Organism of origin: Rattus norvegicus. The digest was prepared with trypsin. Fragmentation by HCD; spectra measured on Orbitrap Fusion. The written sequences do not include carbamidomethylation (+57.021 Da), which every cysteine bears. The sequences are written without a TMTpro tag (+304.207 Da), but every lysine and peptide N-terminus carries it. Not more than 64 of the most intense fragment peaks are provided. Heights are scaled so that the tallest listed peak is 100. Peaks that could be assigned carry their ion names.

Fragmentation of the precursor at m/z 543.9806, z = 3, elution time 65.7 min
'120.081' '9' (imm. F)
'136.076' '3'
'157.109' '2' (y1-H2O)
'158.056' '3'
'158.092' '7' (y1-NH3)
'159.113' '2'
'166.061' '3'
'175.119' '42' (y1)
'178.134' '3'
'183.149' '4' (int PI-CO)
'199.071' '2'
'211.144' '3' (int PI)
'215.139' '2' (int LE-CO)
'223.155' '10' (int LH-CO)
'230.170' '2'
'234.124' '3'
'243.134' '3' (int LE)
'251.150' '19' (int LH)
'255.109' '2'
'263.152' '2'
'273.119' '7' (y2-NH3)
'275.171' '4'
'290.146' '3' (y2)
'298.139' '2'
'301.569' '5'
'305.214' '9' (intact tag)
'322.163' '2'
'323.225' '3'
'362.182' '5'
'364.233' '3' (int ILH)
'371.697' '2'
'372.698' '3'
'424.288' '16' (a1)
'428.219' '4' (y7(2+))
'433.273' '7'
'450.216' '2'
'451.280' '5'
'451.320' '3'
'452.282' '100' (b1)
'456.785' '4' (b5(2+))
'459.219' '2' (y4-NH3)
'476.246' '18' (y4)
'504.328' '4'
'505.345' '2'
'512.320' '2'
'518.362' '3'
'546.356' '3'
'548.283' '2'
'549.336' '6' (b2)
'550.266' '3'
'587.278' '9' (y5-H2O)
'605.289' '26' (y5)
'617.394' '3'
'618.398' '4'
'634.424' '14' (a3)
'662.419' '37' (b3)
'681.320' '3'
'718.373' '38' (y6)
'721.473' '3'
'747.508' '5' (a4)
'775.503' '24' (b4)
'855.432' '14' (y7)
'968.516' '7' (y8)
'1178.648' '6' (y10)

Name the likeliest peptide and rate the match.
FPILHLESVDR
How sure: 99%

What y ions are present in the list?
y1, y2, y4, y5, y6, y7, y8 and y10.

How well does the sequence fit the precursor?
-0.7 ppm, based on a calculated m/z of 543.9810.

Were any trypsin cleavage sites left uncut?
The peptide contains none.

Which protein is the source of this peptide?
Myosin-9 (Myh9, A0A8J8XU90), residues 628 to 638.